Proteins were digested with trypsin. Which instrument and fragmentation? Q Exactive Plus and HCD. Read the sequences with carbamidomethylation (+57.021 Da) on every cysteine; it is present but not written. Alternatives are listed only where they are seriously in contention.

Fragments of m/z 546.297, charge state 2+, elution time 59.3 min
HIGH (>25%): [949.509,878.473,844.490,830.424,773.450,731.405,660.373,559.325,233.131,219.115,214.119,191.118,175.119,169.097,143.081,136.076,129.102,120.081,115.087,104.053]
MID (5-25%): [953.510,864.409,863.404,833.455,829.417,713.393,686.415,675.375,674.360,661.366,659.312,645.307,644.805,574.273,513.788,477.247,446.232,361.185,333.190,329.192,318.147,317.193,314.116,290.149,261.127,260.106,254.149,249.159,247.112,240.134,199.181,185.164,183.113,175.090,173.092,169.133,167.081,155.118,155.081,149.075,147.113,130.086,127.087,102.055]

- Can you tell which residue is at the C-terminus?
  Arginine, written R.

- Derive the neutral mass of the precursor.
  Evaluating 2 × (m/z − 1.00728) gives 1090.579 Da.

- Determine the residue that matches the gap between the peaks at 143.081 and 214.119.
  Peak-to-peak difference 71.038; matches alanine (A), residue mass 71.037.

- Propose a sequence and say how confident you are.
  AAAFATLEAAR
Est. probability: 99%

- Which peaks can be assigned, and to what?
  175.119 y1
317.193 y3
446.232 y4
660.373 y6
731.405 y7
878.473 y8
949.509 y9
143.081 b2
214.119 b3
361.185 b4
713.393 y7-H2O
115.087 a2
333.190 a4
290.149 internal AAF
102.055 imm E
120.081 imm F

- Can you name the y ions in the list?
  y1, y3, y4, y6, y7, y8 and y9.